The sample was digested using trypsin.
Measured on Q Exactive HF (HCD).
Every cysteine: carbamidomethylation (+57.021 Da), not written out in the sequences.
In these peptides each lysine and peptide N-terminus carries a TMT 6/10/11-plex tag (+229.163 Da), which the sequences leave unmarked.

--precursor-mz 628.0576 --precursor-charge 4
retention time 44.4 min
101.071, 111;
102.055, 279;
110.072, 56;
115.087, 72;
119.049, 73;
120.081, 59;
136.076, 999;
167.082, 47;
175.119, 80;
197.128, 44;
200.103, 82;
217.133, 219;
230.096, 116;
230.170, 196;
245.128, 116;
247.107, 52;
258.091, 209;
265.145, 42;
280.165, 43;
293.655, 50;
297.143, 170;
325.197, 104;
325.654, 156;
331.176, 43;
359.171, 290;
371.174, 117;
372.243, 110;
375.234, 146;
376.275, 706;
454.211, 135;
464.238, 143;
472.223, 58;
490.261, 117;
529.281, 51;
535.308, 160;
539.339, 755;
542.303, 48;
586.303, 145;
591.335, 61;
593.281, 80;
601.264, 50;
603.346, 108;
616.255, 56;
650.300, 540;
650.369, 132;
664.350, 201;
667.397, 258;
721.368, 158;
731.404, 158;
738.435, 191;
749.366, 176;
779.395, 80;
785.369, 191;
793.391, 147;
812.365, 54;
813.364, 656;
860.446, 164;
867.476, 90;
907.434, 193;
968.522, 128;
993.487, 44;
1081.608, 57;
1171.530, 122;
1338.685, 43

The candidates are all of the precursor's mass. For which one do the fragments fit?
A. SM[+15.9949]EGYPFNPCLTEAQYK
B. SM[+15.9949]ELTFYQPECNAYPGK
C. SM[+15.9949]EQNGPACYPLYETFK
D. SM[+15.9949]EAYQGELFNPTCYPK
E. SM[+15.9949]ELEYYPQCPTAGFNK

Answer: A
Tally of matched b and y ions: 13 for A, 3 for B, 3 for C, 3 for D and 3 for E.

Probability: 0.99
Peak assignments: immonium Y = 136.076, y2 = 539.339, y1 = 376.275, b5 = 813.364, b4 = 650.300, PFN internal = 359.171, immonium E = 102.055, y3 = 667.397, PF-CO internal = 217.133, PC internal = 258.091, cleaved tag = 230.170, a5 = 785.369, y4 = 738.435, b5-CH4SO = 749.366, b4-CH4SO = 586.303, b2 = 464.238, y3-NH3 = 650.369, y6 = 968.522, b8 = 1171.530, PCL internal = 371.174, PC-CO internal = 230.096, PF internal = 245.128, immonium Q = 101.071, y5 = 867.476, AQ internal = 200.103, b3 = 593.281, immonium F = 120.081, PCLT internal = 472.223, y7 = 1081.608, PFNPC internal = 616.255, b3-CH4SO = 529.281, PCLTE internal = 601.264, b7-CH4SO = 993.487, y9 = 1338.685